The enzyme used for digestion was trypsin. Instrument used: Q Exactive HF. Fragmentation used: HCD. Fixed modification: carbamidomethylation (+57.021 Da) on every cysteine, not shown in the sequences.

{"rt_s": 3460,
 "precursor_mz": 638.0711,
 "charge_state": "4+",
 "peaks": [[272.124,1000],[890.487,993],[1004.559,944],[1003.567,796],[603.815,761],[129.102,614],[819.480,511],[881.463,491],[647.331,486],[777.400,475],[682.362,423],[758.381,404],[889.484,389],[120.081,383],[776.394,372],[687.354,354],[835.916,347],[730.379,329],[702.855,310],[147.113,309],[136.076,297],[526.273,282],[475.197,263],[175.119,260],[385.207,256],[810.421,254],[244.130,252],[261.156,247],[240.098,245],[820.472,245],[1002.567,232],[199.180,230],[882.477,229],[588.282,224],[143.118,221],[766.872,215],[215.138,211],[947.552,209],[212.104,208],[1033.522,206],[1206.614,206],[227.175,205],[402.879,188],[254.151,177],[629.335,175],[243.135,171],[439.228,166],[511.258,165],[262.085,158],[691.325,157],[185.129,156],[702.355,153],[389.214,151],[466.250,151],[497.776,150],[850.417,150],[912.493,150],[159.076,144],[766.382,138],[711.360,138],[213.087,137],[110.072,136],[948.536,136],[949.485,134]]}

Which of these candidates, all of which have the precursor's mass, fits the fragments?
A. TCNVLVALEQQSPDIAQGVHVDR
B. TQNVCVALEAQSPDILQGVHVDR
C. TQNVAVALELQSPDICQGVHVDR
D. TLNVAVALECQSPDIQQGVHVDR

A, TCNVLVALEQQSPDIAQGVHVDR.

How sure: 0.90
Labelled peaks:
m/z 175.119: y1
m/z 389.214: y3
m/z 526.273: y4
m/z 682.362: y6
m/z 810.421: y7
m/z 881.463: y8
m/z 497.776: y9^2+
m/z 1206.614: y11
m/z 603.815: y11^2+
m/z 402.879: y11^3+
m/z 647.331: y12^2+
m/z 711.360: y13^2+
m/z 262.085: b2
m/z 475.197: b4
m/z 588.282: b5
m/z 687.354: b6
m/z 758.381: b7
m/z 702.355: y13-H2O^2+
m/z 766.382: y14-H2O^2+
m/z 766.872: y14-NH3^2+
m/z 110.072: imm H
Apparently also in the isolation window: DGVILCELINK/2 at m/z 637.35, with y1 147.113, y2 261.156, b3 272.124, b4 385.207, y6 776.394, y7 889.484, y8 1002.567